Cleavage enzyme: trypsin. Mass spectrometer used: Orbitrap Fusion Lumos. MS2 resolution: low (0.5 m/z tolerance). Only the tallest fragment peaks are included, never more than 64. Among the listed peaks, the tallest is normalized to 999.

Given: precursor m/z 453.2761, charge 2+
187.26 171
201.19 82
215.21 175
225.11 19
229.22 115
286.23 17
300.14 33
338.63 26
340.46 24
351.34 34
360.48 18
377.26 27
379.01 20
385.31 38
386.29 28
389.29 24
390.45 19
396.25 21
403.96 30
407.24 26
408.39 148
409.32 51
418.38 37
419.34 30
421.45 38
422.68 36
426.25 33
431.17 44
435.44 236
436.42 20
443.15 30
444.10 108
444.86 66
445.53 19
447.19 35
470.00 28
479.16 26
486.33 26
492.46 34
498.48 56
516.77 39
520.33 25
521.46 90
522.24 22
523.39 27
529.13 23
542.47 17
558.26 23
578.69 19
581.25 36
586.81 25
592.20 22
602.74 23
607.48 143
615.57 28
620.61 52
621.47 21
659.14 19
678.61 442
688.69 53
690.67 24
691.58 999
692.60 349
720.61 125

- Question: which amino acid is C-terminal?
  It is lysine (K).

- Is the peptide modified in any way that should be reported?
  No reportable modification.

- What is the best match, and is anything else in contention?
  TIAVLGFGK, 0.99

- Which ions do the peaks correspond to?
  - 187.26: a2+ or y2-NH3+
- 215.21: b2+
- 351.34: y3+
- 385.31: b4+
- 408.39: y4+
- 409.32: y4+ isotope
- 498.48: b5+
- 521.46: y5+
- 691.58: y7+
- 692.60: y7+ isotope

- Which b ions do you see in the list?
  b2, b4 and b5.

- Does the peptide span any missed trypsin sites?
  The peptide contains none.